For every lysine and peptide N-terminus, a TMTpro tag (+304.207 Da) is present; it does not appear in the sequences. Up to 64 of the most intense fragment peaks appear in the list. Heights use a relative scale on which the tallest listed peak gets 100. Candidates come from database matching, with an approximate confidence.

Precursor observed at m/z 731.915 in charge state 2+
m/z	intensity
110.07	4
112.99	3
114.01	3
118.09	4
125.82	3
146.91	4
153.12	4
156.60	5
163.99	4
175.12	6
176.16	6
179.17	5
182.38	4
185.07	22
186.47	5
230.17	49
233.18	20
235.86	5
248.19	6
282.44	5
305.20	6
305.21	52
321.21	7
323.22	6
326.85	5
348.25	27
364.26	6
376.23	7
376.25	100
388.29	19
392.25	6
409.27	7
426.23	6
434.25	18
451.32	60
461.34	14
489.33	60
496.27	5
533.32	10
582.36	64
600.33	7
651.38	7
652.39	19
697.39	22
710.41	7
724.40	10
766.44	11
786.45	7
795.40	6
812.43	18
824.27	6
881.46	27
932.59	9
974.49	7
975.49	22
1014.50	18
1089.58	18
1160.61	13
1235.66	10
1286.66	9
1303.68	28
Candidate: AIYNN[Deamidated]MK, 0.99
Bonds covered: 6 of 6; Neutral mass: 1461.815 Da
Identified fragments:
* 451.32 = y1
* 582.36 = y2
* 697.39 = y3
* 974.49 = y5
* 376.25 = b1
* 489.33 = b2
* 652.39 = b3
* 766.44 = b4
* 881.46 = b5
* 348.25 = a1
* 461.34 = a2
* 305.21 = whole tag

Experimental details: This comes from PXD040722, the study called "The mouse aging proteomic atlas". The material is from Mus musculus. Conditions of this sample: strain: C57BL/6J; genotype: wild type; mixed in run: ages 6, 15, 24 and 30 months. The protease used was trypsin. Measurements were performed with Orbitrap Fusion Lumos as the instrument.